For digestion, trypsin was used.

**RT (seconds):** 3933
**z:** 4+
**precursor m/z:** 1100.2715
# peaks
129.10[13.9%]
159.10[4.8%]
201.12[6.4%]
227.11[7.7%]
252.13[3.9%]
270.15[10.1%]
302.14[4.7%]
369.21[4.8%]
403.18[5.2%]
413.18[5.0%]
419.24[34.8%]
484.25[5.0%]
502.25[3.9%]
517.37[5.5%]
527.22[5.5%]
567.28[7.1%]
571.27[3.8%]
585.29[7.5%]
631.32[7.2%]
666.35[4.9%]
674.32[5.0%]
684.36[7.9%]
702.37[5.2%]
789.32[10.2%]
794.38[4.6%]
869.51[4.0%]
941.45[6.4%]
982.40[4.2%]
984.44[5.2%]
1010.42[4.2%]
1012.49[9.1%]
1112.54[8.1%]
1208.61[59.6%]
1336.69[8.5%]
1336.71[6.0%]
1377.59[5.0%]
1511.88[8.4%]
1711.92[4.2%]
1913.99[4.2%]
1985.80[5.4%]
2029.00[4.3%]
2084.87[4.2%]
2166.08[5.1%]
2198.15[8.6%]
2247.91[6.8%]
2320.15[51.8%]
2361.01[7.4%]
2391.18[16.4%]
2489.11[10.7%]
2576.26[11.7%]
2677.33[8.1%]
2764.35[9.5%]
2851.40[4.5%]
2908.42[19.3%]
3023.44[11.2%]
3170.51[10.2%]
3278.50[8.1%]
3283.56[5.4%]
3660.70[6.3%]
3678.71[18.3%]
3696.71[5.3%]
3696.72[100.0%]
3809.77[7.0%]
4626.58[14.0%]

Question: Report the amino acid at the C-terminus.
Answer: That is arginine (R).

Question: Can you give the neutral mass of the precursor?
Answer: The expression (m/z − 1.00728) × 4 evaluates to 4397.057 Da.

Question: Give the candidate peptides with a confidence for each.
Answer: VTSVDSLPEWNFDGSSTGQAPGHDSDVYLKPVAFYPDPFR
Confidence: very high

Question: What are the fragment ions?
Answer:
m/z 201.12: b2
m/z 227.11: internal PE
m/z 270.15: b3-H2O
m/z 302.14: internal SVD
m/z 369.21: b4-H2O
m/z 403.18: internal TSVD
m/z 413.18: internal PEW
m/z 419.24: y3
m/z 484.25: b5-H2O
m/z 502.25: b5
m/z 527.22: internal PEWN
m/z 571.27: b6-H2O
m/z 631.32: y5
m/z 684.36: b7-H2O
m/z 702.37: b7
m/z 789.32: internal PEWNFD
m/z 794.38: y6
m/z 941.45: y7
m/z 1012.49: y8
m/z 1208.61: y10
m/z 1336.71: y11
m/z 1711.92: y14
m/z 1913.99: y16
m/z 2029.00: y17
m/z 2166.08: y18
m/z 2320.15: y20
m/z 2391.18: y21
m/z 2576.26: y23
m/z 2677.33: y24
m/z 2764.35: y25
m/z 2851.40: y26
m/z 2908.42: y27
m/z 3023.44: y28
m/z 3170.51: y29
m/z 3678.71: y33-H2O
m/z 3696.71: y33
m/z 3809.77: y34

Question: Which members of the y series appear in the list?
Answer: y3, y5, y6, y7, y8, y10, y11, y14, y16, y17, y18, y20, y21, y23, y24, y25, y26, y27, y28, y29, y33 and y34.